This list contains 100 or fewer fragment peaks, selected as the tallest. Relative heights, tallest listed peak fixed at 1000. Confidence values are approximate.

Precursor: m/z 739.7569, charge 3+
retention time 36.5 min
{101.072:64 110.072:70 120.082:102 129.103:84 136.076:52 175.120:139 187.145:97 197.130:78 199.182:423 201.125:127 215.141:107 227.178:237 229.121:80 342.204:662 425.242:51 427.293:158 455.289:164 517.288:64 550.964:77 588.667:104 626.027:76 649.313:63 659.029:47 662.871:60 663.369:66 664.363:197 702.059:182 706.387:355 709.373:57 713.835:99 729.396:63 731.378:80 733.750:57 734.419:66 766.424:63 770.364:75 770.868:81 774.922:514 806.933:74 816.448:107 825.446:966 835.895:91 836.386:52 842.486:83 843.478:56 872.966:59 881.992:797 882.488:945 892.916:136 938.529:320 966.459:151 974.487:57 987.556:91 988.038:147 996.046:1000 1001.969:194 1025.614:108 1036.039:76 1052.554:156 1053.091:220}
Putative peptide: LLDIITHSIYTNREIFLR (probable, 90%)
PTMs: none; Elemental formula: C102H165N27O28; Error: +7.7 ppm; Bond coverage: 9 of 17; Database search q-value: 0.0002; Protein match: Chaperone protein HtpG (htpG, A0A4P6HHB8); Location: 18-35; Precursor neutral mass: 2216.249 Da; Order taken from the database: I9-L17
Fragment annotation: {"110.072": "Imm-H", "120.082": "Imm-F", "136.076": "Imm-Y", "175.120": "y1", "187.145": "internal-IT-CO", "197.130": "internal-IT-H2O", "199.182": "a2", "201.125": "internal-SI", "215.141": "internal-IT", "227.178": "b2", "229.121": "internal-LD", "342.204": "b3", "427.293": "a4", "455.289": "b4", "626.027": "y15^3+", "662.871": "y10^2+", "663.369": "y10^2+ 13C", "664.363": "y16^3+", "702.059": "y17^3+", "706.387": "y11^2+", "733.750": "parent-H2O^3+", "774.922": "y12^2+", "816.448": "y13-H2O^2+", "825.446": "y13^2+", "881.992": "y14^2+", "882.488": "y14^2+ 13C", "938.529": "y15^2+", "996.046": "y16^2+"}

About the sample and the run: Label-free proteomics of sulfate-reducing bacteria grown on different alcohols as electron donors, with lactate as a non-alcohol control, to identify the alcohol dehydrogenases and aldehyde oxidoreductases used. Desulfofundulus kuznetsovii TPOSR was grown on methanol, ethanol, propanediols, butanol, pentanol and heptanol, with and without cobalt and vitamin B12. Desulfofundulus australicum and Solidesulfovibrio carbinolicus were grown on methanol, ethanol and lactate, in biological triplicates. The sample was digested using trypsin. MS/MS on Orbitrap Exploris 480, fragmentation by HCD.